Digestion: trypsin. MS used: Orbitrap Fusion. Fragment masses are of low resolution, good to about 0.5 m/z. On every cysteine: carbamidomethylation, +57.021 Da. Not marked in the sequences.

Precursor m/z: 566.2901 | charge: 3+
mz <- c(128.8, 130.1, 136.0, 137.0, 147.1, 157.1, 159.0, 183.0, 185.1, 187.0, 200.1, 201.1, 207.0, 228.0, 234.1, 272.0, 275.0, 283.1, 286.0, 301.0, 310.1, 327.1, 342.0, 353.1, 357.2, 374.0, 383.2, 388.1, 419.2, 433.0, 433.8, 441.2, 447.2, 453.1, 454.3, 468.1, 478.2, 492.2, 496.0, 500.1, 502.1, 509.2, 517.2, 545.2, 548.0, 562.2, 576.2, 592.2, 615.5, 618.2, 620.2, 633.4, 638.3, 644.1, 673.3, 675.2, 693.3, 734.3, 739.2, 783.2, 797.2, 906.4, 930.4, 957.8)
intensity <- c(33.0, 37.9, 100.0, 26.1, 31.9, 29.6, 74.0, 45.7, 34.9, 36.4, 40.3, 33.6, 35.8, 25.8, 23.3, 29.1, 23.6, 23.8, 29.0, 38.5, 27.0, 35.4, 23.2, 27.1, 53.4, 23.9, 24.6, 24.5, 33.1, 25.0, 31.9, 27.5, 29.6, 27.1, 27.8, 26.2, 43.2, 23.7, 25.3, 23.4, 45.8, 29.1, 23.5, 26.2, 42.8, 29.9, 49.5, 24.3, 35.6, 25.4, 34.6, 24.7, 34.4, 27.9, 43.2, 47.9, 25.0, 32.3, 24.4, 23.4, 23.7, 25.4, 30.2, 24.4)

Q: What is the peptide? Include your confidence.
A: GENIVSFNYQSTPIK 0.99

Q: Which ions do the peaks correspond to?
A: {"y1": 147.1, "y3": 357.2, "y5": 545.2, "y6": 673.3, "y7++": 419.2, "b2": 187.0, "b3": 301.0, "b7++": 374.0, "b11++": 620.2, "y4-NH3": 441.2, "y11-H2O++": 633.4, "b3-H2O": 283.1, "a2": 159.0, "Y immonium": 136.0}

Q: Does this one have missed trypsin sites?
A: Count: 0.

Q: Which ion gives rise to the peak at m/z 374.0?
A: Ion: b7++. m/z: 374.0. Corresponds to the first 7 residues (GENIVSF), charge 2+.